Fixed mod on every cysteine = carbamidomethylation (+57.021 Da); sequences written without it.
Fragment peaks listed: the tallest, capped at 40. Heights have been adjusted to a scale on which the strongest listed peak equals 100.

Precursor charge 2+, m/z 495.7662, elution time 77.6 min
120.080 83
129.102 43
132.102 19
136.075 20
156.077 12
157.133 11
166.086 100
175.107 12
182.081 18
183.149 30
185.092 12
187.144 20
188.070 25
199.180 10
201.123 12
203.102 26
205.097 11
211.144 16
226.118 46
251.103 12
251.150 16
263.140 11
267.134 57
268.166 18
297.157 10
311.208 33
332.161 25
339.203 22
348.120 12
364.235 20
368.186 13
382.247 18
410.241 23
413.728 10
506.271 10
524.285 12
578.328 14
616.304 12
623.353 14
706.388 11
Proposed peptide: AGPLAGGVTTF
Probability: 99%
Modifications: none | Formula: C45H71N11O14 | Error: -0.4 ppm | Share of listed intensity explained: 63% | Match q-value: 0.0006 | Protein: Proto-oncogene tyrosine-protein kinase Src (SRC, P12931) | Observed mass: 989.518 Da
Peaks accounted for: y1 (166.086), y2 (267.134), y3 (368.186), b3 (226.118), b4 (339.203), b5 (410.241), b7 (524.285), b8 (623.353), b7-H2O (506.271), b9-H2O (706.388), a4 (311.208), a5 (382.247), internal TT-CO (175.107), internal PL-CO (183.149), internal TT-H2O (185.092), internal VT (201.123), internal TT (203.102), internal PL (211.144), internal GPL (268.166), imm F (120.080)

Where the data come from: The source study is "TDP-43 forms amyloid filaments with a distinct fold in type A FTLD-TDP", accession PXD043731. The sample comes from Homo sapiens. Sarkosyl-insoluble, pronase-treated TDP-43 filaments dissolved in HFIP, reduced, alkylated, chymotrypsin-digested, STAGE-tip fractionated; nanoLC C18 (HSS T3) on Orbitrap Eclipse, DDA HCD MS2. Digest: chymotrypsin. The measurements used Orbitrap Eclipse as the mass spectrometer and HCD for fragmentation.